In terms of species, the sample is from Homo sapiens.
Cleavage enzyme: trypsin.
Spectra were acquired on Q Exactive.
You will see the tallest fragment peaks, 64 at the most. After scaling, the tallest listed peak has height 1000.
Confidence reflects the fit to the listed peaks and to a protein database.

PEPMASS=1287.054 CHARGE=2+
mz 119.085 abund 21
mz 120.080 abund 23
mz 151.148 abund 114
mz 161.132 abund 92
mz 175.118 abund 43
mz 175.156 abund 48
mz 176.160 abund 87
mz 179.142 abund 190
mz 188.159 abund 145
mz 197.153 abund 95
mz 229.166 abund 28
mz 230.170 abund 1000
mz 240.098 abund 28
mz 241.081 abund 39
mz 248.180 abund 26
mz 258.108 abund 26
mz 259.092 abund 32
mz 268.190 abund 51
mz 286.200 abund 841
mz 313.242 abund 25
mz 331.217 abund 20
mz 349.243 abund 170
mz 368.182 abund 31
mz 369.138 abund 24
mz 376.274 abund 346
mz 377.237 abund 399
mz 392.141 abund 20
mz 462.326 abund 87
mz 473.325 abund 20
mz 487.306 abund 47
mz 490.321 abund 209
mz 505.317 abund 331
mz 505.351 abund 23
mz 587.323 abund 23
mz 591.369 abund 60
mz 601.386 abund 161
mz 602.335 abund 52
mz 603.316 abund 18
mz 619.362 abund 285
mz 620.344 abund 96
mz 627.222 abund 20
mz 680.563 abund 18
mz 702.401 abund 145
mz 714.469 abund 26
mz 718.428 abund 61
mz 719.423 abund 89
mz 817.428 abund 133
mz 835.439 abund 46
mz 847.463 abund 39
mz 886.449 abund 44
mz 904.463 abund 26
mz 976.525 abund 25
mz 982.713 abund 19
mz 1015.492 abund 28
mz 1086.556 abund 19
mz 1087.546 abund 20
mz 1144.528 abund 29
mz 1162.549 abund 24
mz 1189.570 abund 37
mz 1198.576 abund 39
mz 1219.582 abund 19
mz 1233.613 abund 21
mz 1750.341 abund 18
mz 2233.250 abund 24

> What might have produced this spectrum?
[+229.1629]-FLET[+79.9663]DS[+79.9663]EEEQEEVNEK[+229.1629] 99%

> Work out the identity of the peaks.
y1: 376.27
y2: 505.32
y4: 718.43
y5: 847.46
y8: 1233.61
b1: 377.24
b2: 490.32
b3: 619.36
y2-18: 487.31
y3-17: 602.34
y7-18: 1086.56
y7-17: 1087.55
b4-98: 702.40
b5-98: 817.43
a1: 349.24
a2: 462.33
a3: 591.37
imm F: 120.08
tag ion: 230.17